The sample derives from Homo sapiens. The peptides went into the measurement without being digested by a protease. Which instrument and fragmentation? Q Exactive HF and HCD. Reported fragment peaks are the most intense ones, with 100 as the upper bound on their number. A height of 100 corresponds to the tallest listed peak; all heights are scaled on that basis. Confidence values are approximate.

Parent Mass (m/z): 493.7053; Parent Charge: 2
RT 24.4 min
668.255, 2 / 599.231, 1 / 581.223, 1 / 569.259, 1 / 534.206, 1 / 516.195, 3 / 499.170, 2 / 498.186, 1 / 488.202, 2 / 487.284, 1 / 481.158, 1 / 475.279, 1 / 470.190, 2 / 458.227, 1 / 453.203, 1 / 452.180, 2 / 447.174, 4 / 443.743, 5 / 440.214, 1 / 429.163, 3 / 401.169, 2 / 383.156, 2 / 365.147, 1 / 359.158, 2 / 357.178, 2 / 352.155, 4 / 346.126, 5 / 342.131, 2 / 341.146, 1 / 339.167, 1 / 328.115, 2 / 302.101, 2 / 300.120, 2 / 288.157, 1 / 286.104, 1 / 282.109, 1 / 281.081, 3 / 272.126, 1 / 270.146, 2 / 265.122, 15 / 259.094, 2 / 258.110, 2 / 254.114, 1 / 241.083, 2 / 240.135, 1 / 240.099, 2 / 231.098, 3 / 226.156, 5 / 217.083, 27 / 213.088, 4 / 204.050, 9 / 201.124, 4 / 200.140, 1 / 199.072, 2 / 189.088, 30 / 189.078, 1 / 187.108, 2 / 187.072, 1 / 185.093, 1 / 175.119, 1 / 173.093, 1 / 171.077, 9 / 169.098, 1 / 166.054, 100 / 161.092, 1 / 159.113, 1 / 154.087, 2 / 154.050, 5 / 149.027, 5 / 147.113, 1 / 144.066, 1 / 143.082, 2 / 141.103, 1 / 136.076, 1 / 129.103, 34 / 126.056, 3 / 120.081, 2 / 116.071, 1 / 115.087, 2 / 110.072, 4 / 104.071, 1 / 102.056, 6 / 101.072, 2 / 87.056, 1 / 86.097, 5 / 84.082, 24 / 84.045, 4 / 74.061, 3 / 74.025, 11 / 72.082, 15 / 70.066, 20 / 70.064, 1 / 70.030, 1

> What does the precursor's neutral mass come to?
985.396 Da. Working: subtract the proton mass 1.00728 from the m/z, then multiply by 2.

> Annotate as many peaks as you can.
166.05 -> y1 | 265.12 -> y2 | 352.16 -> y3 | 453.20 -> y4 | 217.08 -> b2 | 346.13 -> b3 | 447.17 -> b4 | 534.21 -> b5 | 201.12 -> y2-64 | 288.16 -> y3-64 | 199.07 -> b2-18 | 328.12 -> b3-18 | 429.16 -> b4-18 | 516.20 -> b5-18 | 189.09 -> a2 | 159.11 -> int. SV-28 | 169.10 -> int. SV-18 | 187.11 -> int. SV | 213.09 -> int. ET-18 | 231.10 -> int. ET | 241.08 -> int. EE-18 | 259.09 -> int. EE | 72.08 -> imm. V | 74.06 -> imm. T | 84.05 -> imm. E-18 | 102.06 -> imm. E

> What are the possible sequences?
SEETSTSVM[Oxidation], probability 99%

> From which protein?
Nonsense-mediated mRNA decay factor SMG9 (SMG9, Q9H0W8), residues 53 to 61.

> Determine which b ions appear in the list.
b2, b3, b4 and b5.

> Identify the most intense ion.
Identity of m/z 166.054: y1 - the last residue (M), charge 1+.